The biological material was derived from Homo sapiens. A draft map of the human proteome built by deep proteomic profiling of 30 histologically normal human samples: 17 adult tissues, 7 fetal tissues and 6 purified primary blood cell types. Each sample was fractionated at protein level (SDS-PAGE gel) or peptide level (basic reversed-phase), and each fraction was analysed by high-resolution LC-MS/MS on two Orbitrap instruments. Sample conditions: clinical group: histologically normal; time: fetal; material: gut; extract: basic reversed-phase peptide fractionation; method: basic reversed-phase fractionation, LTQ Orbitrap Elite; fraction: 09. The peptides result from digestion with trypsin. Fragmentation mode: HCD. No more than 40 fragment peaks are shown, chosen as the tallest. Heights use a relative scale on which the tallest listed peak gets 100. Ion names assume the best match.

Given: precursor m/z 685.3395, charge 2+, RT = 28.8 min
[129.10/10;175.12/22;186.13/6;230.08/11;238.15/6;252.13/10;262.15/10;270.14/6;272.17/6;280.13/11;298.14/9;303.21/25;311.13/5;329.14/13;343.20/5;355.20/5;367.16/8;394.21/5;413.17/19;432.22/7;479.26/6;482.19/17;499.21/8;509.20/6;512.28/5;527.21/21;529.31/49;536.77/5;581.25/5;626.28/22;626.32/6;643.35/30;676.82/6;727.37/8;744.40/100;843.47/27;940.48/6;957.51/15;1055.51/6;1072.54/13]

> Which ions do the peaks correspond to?
175.12 = y1 +R, 303.21 = y2 +K, 529.31 = y4 +PE, 643.35 = y5 +N, 744.40 = y6 +T, 843.47 = y7 +V, 957.51 = y8 +N, 479.26 = y8++, 1072.54 = y9 +D, 536.77 = y9++, 298.14 = b3 +(pyro)-QSV, 413.17 = b4 +D, 527.21 = b5 +N, 626.28 = b6 +V, 512.28 = y4-NH3, 626.32 = y5-NH3, 727.37 = y6-NH3, 940.48 = y8-NH3, 1055.51 = y9-NH3, 280.13 = b3-H2O, 509.20 = b5-H2O, 270.14 = a3, 499.21 = a5, 676.82 = prec-NH3++, 230.08 = int DN, 329.14 = int VDN, 355.20 = int PEK

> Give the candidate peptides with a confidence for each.
(pyro)-QSVDNVTNPEKR
Certainty: near certain, 99%

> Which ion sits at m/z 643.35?
m/z 643.35 = y5; the last 5 residues (NPEKR), charge 1+.

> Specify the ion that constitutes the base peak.
The ion y6 gives the peak at m/z 744.40; it corresponds to the last 6 residues (TNPEKR), charge 1+.

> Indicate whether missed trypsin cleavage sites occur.
1, namely after K11.

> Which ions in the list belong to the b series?
b3, b4, b5 and b6.